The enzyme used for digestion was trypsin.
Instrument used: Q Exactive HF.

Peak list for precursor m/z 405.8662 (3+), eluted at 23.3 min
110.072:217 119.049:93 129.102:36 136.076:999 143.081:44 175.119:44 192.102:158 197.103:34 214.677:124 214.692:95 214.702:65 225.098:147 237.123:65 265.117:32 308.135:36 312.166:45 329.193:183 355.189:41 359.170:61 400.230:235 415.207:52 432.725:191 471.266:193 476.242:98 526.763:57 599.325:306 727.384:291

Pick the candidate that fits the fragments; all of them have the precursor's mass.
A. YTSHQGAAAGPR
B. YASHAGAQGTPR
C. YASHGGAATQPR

It's A: YTSHQGAAAGPR.

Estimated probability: 0.99
Peaks accounted for: 110.072 Imm-H | 136.076 Imm-Y | 143.081 AA internal | 175.119 y1 | 197.103 SH-CO internal | 225.098 SH internal | 237.123 a2 | 265.117 b2 | 312.166 y3-NH3 | 329.193 y3 | 400.230 y4 | 432.725 y9²⁺ | 471.266 y5 | 476.242 y10²⁺ | 526.763 y11²⁺ | 599.325 y7 | 727.384 y8